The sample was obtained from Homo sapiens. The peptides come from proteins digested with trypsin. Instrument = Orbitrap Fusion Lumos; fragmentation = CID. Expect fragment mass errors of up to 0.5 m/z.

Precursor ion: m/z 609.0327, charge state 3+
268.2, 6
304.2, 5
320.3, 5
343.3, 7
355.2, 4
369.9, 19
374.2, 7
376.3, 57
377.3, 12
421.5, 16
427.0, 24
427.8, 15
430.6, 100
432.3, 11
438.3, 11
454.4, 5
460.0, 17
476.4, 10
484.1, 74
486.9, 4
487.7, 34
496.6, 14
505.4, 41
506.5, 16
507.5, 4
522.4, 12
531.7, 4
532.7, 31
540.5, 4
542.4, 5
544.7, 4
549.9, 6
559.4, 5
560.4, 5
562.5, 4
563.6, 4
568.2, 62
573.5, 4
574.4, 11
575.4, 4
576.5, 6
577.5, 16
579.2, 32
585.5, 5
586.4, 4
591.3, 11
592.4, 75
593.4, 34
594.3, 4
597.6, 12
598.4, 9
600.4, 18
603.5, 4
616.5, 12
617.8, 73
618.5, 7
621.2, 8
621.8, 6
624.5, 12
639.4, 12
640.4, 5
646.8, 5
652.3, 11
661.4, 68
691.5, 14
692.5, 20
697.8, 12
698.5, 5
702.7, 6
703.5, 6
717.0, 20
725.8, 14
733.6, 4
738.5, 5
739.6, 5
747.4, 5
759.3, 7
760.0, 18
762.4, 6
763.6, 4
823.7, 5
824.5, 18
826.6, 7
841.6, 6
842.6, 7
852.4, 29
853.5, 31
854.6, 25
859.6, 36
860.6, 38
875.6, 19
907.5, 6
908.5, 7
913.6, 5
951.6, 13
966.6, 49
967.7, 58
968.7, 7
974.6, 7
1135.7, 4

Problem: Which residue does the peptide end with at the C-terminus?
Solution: That is lysine (K).

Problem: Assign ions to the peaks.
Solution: {"y6^2": 430.6, "y3": 592.4, "b8^2": 484.1, "b11^2": 617.8, "b12^2": 661.4, "b10^2": 568.2, "y1": 376.3, "b8": 966.6, "y2": 505.4, "y6": 859.6, "y3 isotope": 593.4, "b7": 853.5, "b9^2": 532.7, "b6^2": 369.9, "y2 isotope": 506.5, "b13^2": 725.8, "y4": 691.5, "b5": 639.4, "y1 isotope": 377.3, "y3-H2O": 574.4, "b1": 343.3, "y6-NH3": 842.6, "y5": 762.4, "b6": 738.5, "b5 isotope": 640.4, "y7^2": 486.9, "y5 isotope": 763.6}

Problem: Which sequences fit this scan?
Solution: [+229.1629]-LPGAAVDLPAVSEK[+229.1629] [very strong]